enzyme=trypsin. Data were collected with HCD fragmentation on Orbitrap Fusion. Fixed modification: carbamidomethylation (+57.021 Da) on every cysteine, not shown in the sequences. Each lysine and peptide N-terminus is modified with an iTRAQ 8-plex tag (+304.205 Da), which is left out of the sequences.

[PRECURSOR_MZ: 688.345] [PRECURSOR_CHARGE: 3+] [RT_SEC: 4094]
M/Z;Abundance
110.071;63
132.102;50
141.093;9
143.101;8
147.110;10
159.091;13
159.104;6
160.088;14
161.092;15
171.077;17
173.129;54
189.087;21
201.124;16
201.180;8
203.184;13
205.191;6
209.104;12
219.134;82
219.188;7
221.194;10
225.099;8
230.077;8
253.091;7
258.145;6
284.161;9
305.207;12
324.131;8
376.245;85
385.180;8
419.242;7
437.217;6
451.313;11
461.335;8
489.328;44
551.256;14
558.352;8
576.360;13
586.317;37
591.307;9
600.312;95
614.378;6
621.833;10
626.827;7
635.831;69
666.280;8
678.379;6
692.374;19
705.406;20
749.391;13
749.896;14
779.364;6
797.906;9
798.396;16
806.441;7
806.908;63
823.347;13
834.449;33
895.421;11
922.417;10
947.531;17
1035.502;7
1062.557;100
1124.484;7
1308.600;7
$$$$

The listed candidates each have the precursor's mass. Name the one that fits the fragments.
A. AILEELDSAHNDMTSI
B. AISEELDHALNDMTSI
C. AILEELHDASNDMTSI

B (AISEELDHALNDMTSI).

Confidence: high, 99%
Labelled peaks: y1 132.10 | y2 219.13 | b1 376.25 | b2 489.33 | b3 576.36 | b4 705.41 | b5 834.45 | b6 947.53 | b7 1062.56 | b8++ 600.31 | b9++ 635.83 | b10++ 692.37 | b11++ 749.39 | b12++ 806.91 | y2-H2O 201.12 | b3-H2O 558.35 | b8-H2O++ 591.31 | b9-H2O++ 626.83 | b12-H2O++ 797.91 | b12-NH3++ 798.40 | a2 461.34 | internal TS-CO 161.09 | internal TS-H2O 171.08 | internal TS 189.09 | internal HA 209.10 | internal DH-CO 225.10 | internal ND 230.08 | internal DH 253.09 | internal DHA 324.13 | Imm-H 110.07 | b11++ M+1 749.90